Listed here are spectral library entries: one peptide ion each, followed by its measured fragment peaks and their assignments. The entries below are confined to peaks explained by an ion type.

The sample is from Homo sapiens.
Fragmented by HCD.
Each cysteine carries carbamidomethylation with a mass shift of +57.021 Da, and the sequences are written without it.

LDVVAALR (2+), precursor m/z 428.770
115.087 / 1% <AA-28 internal>
143.081 / 1% <AA internal>
143.118 / 2% <VA-28 internal>
157.134 / 6% <AL-28 internal>
158.092 / 6% <y1-17>
171.112 / 4% <VA internal>
171.149 / 14% <VV-28 internal>
175.119 / 26% <y1>
185.129 / 1% <AL internal>
187.108 / 4% <DV-28 internal>
199.145 / 7% <VV internal>
201.124 / 25% <a2>
215.102 / 3% <DV internal>
229.118 / 47% <b2>
242.150 / 5% <VAA internal>
256.165 / 2% <AAL internal>
270.182 / 4% <VVA internal>
271.177 / 9% <y2-17>
288.204 / 6% <y2>
300.193 / 3% <a3>
314.172 / 3% <DVV internal>
328.187 / 15% <b3>
341.217 / 1% <VVAA internal>
342.214 / 6% <y3-17>
359.239 / 16% <y3>
385.210 / 1% <DVVA internal>
413.251 / 6% <y4-17>
512.317 / 1% <y5-17>
529.346 / 100% <y5>
628.415 / 78% <y6>
743.441 / 50% <y7>
Confidence: 0.90

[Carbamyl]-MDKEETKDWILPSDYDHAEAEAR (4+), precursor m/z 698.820
229.130 / 41% <y2-17>
246.156 / 10% <y2>
300.120 / 3% <PSD internal>
302.113 / 3% <DW internal>
446.236 / 4% <y4>
454.197 / 18% <y12^3+>
491.891 / 4% <y13^3+>
531.237 / 3% <y9^2+>
575.280 / 5% <y5>
578.208 / 4% <PSDYD internal>
588.750 / 4% <y10^2+>
595.247 / 3% <b9-17^2+>
603.755 / 6% <b9^2+>
632.264 / 13% <y11^2+>
646.311 / 9% <y6>
660.303 / 4% <b10^2+>
671.783 / 6% <y12-18^2+>
680.788 / 100% <y12^2+>
728.327 / 4% <y13-18^2+>
737.331 / 34% <y13^2+>
783.373 / 7% <y7>
793.874 / 5% <y14^2+>
898.401 / 5% <y8>
1003.405 / 3% <b8-17>
1020.430 / 8% <b8>
1189.489 / 4% <b9-17>
1206.512 / 10% <b9>
1263.526 / 3% <y11>
1302.576 / 4% <b10-17>
1319.598 / 6% <b10>
1360.575 / 5% <y12>
Confidence: 0.98

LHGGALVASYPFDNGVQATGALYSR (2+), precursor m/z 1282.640
223.155 / 3% <a2>
251.150 / 25% <b2>
262.151 / 3% <y2>
308.170 / 6% <b3>
323.146 / 4% <HGGA internal>
408.236 / 4% <a5>
425.211 / 3% <y3>
436.229 / 22% <b5>
521.319 / 8% <a6>
549.312 / 27% <b6>
648.380 / 39% <b7>
666.349 / 8% <y6>
719.420 / 30% <b8>
767.402 / 7% <y7>
788.441 / 12% <b9-18>
806.461 / 11% <b9>
838.433 / 11% <y8>
951.504 / 21% <b10-18>
966.496 / 8% <y9>
969.516 / 24% <b10>
1122.570 / 7% <y11>
1236.634 / 31% <y12>
1274.130 / 7% <precursor-17^2+>
1328.643 / 7% <b13>
1351.659 / 5% <y13>
1498.703 / 6% <y14>
1595.779 / 100% <y15>
1758.847 / 21% <y16>
1845.891 / 34% <y17>
1916.921 / 43% <y18>
2015.969 / 17% <y19>
2129.029 / 8% <y20>
2314.128 / 11% <y23>
Confidence: 0.99

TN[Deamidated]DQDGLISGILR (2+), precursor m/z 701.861
175.119 / 49% <y1>
217.081 / 11% <b2>
231.060 / 11% <N[Deamidated]D internal>
288.204 / 10% <y2>
332.109 / 40% <b3>
458.309 / 18% <y4>
545.341 / 92% <y5>
575.196 / 14% <b5>
658.422 / 75% <y6>
771.510 / 12% <y7>
828.529 / 100% <y8>
943.563 / 83% <y9>
1071.622 / 17% <y10>
1186.635 / 14% <y11>
Confidence: 0.99

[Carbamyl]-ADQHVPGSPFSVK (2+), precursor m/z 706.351
101.071 / 7% <imm. Q>
110.072 / 31% <imm. H>
115.051 / 3% <b1>
120.081 / 11% <imm. F>
129.102 / 26% <y1-18>
130.086 / 12% <y1-17>
147.113 / 17% <y1>
187.108 / 5% <SV internal>
209.140 / 7% <HV-28 internal>
230.077 / 4% <b2>
237.134 / 8% <HV internal>
244.093 / 4% <DQ internal>
246.181 / 6% <y2>
314.150 / 6% <SPF-18 internal>
332.159 / 5% <SPF internal>
333.212 / 6% <y3>
365.194 / 5% <QHV internal>
467.200 / 14% <a4>
478.169 / 2% <b4-17>
495.195 / 55% <b4>
566.266 / 8% <a5>
573.264 / 2% <PGSPFS internal>
577.239 / 4% <b5-17>
577.332 / 15% <y5>
594.263 / 26% <b5>
800.422 / 7% <y8-18>
817.351 / 5% <b8-18>
818.441 / 100% <y8>
917.514 / 17% <y9>
Confidence: 0.99